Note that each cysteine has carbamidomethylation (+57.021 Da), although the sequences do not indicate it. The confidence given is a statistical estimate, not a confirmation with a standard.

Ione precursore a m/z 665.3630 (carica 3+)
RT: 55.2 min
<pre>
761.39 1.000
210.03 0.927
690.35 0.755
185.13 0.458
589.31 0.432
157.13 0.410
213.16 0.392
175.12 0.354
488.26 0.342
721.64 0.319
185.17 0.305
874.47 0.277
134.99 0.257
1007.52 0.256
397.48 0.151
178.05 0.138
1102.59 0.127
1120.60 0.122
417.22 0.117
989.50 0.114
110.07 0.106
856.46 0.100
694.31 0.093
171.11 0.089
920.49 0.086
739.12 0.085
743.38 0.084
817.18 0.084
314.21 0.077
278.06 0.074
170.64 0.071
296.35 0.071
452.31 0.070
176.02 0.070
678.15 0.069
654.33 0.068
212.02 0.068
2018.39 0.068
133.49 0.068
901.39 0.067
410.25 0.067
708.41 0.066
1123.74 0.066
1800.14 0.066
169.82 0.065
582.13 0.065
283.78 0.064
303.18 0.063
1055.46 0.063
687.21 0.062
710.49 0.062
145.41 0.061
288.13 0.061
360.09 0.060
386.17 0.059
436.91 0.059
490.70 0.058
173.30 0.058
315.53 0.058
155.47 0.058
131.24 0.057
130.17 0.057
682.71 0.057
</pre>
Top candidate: VLTPPQAAGDGILATTANQR (prob. 99%)
Theoretical neutral mass: 1993.0593 Da
Share of listed intensity explained: 57%
Backbone bonds with an ion: 11 of 19
Protein match: PHD finger protein 12 (PHF12, Q96QT6)
Location: 669-688
Precursor neutral mass: 1993.067 Da
Residues whose order the peaks leave open: V1-L2, P4-G11
Labelled peaks: y1 at 175.12, y2 at 303.18, y3 at 417.22, y4 at 488.26, y5 at 589.31, y6 at 690.35, y7 at 761.39, y8 at 874.47, b2 at 213.16, b3 at 314.21, b11 at 1007.52, b12 at 1120.60, y7-H2O at 743.38, y8-H2O at 856.46, b11-H2O at 989.50, b12-H2O at 1102.59, a2 at 185.17, int LA-CO at 157.13, int GI at 171.11, int LA at 185.13

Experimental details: Source organism: Homo sapiens. Sample details: strain: U2OS; material: cells; method: Q Exactive HF; fraction: F4. The sample was digested using trypsin. For these spectra the fragmentation method was HCD.